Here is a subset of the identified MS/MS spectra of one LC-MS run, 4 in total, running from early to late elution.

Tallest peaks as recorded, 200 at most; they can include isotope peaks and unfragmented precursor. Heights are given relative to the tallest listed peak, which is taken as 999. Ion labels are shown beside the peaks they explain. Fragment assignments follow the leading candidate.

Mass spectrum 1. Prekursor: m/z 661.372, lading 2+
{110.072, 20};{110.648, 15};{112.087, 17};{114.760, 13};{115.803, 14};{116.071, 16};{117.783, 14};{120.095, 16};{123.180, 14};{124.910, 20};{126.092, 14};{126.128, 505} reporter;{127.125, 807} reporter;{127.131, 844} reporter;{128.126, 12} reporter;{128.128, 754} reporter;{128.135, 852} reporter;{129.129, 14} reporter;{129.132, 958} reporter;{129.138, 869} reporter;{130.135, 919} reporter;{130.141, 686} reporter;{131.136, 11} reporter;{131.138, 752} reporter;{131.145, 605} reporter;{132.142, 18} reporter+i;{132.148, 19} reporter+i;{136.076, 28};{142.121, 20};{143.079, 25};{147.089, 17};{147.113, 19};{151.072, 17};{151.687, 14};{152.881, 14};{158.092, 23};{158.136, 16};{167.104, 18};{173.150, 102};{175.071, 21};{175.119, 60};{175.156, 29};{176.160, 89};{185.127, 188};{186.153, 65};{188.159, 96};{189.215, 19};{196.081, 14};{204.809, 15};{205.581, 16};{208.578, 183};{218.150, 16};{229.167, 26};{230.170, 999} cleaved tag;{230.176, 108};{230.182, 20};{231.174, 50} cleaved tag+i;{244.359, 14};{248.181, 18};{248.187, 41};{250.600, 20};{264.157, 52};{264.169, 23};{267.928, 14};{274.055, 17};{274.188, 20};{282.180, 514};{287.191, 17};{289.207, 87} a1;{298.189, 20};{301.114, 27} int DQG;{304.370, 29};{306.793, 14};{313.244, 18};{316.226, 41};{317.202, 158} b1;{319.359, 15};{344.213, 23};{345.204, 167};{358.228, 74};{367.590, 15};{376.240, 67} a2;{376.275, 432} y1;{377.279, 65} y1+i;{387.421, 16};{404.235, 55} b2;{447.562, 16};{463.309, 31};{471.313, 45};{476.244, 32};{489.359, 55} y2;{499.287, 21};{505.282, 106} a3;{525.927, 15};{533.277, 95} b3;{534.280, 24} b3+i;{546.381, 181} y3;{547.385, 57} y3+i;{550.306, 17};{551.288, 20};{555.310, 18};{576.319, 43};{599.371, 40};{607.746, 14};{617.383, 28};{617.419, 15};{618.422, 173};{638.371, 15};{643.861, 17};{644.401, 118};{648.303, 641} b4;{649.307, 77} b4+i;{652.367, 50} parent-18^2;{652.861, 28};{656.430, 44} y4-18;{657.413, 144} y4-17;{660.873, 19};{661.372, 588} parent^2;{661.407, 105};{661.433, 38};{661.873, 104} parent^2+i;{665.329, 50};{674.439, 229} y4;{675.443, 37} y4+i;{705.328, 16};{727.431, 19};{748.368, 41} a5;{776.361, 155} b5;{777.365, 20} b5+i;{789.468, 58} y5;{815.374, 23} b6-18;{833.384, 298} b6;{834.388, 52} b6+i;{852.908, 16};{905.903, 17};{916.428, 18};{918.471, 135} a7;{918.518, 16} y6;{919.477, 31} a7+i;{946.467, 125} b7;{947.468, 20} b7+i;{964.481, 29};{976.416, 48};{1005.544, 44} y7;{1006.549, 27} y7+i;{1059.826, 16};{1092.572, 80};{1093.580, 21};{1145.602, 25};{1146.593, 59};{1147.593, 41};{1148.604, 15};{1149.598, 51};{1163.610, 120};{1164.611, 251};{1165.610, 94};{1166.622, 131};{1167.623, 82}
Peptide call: [+229.1629]-SSEDQGIK[+229.1629] - 99%
Neutral mass: 1320.729 Da

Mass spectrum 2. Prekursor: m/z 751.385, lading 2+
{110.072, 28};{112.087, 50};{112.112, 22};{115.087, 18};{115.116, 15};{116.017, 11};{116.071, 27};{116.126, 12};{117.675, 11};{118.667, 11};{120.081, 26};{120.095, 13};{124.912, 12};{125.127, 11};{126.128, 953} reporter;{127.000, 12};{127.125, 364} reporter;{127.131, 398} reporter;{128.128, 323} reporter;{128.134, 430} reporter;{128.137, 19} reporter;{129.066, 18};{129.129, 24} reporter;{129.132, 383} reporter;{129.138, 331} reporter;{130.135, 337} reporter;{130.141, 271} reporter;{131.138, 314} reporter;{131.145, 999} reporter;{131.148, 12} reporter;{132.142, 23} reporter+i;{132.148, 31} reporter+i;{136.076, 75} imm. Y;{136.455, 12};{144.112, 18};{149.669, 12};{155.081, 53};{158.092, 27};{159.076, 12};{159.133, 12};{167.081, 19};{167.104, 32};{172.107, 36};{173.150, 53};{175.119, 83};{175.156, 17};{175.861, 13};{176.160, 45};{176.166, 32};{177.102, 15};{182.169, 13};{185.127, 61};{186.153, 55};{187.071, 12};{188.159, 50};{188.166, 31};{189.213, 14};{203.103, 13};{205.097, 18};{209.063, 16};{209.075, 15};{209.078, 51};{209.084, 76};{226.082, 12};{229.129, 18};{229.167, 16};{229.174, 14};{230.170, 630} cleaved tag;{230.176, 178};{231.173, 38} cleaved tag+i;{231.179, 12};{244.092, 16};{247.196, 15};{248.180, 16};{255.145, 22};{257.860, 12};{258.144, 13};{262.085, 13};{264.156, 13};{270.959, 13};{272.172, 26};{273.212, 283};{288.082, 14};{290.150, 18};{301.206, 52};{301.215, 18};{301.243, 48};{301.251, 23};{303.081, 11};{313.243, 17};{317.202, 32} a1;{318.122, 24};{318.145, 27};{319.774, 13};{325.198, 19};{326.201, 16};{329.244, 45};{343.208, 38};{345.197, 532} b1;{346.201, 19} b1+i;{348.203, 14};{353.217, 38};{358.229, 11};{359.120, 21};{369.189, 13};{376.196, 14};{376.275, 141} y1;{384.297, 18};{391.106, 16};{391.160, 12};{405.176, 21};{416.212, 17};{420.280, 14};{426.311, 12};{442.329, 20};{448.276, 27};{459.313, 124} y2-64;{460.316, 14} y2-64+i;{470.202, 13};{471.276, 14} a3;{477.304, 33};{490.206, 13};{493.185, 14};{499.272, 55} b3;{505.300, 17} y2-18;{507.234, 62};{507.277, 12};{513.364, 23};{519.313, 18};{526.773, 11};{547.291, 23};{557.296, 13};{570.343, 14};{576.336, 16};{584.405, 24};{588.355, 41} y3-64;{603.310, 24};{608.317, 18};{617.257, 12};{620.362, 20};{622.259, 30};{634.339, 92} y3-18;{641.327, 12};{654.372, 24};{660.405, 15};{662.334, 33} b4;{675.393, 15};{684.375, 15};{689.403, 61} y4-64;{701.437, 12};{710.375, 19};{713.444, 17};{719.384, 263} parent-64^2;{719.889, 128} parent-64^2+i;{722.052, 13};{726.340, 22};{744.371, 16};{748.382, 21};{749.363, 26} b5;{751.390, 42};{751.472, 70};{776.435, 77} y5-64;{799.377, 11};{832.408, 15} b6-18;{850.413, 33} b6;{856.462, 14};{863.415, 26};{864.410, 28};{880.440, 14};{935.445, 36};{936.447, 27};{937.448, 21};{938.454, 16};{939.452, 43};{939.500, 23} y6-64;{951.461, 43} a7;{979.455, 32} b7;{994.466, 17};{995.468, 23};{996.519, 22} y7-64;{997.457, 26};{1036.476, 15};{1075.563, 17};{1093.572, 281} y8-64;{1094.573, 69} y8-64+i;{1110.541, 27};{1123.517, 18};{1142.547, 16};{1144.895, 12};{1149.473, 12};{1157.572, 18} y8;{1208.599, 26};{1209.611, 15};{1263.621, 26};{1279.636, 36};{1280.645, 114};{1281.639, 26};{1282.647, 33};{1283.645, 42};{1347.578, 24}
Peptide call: [+229.1629]-DPGYSTEM[+15.9949]K[+229.1629] - 99%
Neutral mass: 1500.755 Da

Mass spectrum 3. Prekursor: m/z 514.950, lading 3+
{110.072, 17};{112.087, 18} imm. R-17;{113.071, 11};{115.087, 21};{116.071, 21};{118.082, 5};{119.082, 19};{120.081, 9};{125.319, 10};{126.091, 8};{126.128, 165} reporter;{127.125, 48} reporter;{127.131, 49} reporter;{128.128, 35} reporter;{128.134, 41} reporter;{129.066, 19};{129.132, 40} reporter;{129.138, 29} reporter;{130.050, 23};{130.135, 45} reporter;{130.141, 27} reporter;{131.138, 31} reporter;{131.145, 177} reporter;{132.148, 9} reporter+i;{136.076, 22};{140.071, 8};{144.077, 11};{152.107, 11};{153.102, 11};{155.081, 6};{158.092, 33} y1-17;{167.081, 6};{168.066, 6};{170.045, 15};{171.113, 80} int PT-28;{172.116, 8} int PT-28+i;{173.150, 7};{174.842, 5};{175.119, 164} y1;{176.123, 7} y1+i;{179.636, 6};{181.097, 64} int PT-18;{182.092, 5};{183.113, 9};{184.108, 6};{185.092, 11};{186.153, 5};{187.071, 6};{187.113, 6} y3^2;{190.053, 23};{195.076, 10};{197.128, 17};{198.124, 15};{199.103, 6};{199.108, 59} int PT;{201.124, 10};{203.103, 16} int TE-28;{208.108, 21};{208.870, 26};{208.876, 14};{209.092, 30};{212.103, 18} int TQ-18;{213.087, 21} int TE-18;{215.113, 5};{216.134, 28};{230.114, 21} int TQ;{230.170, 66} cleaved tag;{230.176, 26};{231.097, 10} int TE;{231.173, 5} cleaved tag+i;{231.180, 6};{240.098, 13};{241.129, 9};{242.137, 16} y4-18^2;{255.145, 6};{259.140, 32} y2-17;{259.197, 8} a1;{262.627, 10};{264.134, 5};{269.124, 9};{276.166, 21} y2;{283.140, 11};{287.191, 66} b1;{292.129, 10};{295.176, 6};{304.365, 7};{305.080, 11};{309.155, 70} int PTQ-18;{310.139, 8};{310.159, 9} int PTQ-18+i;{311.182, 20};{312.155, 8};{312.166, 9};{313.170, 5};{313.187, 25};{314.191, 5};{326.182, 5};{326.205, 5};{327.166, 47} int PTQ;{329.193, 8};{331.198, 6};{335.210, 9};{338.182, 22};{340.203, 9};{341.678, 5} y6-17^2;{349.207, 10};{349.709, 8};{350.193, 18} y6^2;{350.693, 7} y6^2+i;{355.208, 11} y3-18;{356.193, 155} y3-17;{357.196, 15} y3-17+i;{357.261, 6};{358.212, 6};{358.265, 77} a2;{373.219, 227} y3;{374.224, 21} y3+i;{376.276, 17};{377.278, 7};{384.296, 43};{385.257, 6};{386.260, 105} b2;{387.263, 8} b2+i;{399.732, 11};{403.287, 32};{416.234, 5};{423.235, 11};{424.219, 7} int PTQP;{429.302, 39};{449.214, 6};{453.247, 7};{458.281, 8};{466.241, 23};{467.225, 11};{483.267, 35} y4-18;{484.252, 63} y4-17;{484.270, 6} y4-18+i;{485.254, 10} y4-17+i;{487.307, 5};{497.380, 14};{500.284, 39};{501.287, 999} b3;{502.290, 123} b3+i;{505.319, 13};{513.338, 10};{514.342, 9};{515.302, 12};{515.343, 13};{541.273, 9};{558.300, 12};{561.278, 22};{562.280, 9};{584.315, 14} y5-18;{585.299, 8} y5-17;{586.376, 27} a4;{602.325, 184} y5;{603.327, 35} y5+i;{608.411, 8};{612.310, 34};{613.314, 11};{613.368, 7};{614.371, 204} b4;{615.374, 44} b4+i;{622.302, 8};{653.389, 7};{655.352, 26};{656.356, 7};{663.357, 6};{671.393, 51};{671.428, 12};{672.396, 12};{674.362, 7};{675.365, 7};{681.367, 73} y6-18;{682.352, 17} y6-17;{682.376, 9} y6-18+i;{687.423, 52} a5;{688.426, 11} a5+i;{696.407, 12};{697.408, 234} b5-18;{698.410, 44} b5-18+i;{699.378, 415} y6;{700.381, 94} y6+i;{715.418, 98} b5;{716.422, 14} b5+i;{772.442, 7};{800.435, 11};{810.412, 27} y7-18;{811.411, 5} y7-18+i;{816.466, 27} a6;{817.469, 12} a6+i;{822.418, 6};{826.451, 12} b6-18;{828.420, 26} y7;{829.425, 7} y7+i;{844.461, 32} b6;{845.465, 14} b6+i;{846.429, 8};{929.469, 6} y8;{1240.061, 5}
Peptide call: [+229.1629]-GVDLTEPTQPTR - 99%
Neutral mass: 1541.828 Da

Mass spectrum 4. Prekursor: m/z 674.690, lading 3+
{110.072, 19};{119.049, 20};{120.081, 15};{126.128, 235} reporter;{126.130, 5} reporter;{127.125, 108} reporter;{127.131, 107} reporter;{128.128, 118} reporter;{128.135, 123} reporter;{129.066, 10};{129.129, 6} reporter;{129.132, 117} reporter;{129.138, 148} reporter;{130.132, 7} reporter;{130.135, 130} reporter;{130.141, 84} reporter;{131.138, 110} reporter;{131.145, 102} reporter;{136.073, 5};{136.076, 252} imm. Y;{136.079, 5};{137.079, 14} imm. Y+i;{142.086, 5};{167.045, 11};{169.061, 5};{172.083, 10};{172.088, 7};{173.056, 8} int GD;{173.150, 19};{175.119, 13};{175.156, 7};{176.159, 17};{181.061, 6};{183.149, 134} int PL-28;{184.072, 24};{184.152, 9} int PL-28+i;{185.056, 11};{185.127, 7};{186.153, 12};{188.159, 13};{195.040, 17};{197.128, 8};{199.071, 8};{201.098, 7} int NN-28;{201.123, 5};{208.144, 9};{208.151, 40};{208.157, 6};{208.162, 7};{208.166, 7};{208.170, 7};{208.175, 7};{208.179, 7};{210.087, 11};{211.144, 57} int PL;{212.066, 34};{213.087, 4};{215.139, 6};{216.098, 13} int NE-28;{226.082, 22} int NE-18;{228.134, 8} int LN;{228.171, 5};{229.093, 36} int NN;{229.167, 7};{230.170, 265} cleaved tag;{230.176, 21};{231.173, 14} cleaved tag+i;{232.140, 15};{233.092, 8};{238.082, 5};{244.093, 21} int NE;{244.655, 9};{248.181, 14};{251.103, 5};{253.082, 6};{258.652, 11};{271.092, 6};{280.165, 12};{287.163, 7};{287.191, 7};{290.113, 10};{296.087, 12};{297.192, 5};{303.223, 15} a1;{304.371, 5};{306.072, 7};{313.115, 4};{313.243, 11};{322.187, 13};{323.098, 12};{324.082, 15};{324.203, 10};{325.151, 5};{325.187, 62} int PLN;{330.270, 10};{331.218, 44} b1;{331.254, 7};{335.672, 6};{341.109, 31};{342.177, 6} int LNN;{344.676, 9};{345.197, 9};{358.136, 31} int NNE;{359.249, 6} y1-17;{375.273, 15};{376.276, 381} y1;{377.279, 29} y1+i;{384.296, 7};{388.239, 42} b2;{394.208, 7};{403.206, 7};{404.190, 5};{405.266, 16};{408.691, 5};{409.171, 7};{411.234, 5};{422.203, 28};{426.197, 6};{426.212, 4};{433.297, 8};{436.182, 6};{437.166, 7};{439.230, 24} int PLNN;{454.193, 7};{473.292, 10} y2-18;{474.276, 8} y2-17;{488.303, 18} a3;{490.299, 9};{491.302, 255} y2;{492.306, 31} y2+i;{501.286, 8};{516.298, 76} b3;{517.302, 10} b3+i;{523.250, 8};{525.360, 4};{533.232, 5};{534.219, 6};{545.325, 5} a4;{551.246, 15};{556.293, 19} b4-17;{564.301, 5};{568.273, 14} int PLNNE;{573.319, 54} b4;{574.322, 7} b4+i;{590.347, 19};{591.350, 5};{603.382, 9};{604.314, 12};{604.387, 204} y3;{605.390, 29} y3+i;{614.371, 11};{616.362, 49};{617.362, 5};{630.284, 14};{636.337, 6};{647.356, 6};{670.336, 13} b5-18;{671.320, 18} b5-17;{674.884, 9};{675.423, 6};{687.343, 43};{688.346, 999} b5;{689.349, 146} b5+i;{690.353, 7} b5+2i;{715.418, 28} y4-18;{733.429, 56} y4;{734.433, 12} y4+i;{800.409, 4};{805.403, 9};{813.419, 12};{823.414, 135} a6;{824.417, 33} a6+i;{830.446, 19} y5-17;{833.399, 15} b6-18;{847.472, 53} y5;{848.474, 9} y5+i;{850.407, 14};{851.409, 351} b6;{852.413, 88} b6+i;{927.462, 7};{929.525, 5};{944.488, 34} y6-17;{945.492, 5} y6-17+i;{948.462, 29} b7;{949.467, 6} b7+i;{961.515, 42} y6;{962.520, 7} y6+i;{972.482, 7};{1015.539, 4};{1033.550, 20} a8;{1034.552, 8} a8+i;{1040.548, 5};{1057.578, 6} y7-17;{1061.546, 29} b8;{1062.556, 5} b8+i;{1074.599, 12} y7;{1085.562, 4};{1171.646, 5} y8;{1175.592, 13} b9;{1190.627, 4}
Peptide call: [+229.1629]-TGQGDYPLNNELDK[+229.1629] - 99%
Neutral mass: 2021.048 Da

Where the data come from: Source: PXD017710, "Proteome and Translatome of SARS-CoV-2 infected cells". The sample comes from Homo sapiens. Recorded for this sample: run type: fraction series; material: cells; fraction: 2. The protease used was trypsin. The measurements used Q Exactive HF as the mass spectrometer and HCD for fragmentation.